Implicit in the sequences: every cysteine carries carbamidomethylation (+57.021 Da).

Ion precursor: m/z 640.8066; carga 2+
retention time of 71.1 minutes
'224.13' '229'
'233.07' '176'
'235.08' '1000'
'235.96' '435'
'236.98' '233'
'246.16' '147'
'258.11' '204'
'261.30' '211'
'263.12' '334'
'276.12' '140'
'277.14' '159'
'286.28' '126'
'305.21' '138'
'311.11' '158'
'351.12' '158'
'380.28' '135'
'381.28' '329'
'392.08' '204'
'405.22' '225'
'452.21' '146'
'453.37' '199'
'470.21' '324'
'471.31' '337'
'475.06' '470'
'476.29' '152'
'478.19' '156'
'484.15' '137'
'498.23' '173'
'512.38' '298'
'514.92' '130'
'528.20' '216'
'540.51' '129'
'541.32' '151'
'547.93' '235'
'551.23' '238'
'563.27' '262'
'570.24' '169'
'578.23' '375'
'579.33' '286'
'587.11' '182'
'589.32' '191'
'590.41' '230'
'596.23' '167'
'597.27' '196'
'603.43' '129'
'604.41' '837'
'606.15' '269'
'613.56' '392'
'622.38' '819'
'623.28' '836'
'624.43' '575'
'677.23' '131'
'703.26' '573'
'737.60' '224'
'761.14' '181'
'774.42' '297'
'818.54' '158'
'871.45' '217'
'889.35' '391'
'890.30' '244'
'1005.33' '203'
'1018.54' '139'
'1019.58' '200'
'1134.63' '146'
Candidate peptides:
1. DFEDAVEKAEK [0.99]
Formula: C55H85N13O22 | Calculated mass: 1279.5932 Da | Error: +4.2 ppm | Explained intensity: 34% | Bonds covered: 8 of 10 | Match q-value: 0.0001 | Protein match: Bifunctional aldehyde-alcohol dehydrogenase AdhE (adhE, P0A9Q8) | Protein's organism: Escherichia coli | Order not fixed by the main ion series: D1-F2, K8-A9
Identified fragments: 235.08 a2, 604.41 y5, 703.26 y6, 475.06 y4, 889.35 y8, 578.23 b5, 263.12 b2, 774.42 y7, 890.30 y8 iso1, 871.45 y8-H2O, 258.11 y2-H2O, 392.08 b3, 1005.33 b9, 1134.63 b10, 276.12 y2, 1018.54 y9, 677.23 b6

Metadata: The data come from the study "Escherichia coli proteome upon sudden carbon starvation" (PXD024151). The sample was sourced from Escherichia coli. The sample: material: cells. Digestion protease: trypsin. Peptides were fragmented with CID and the spectra were recorded on LTQ Orbitrap Elite. MS2 resolution: low (0.5 m/z tolerance).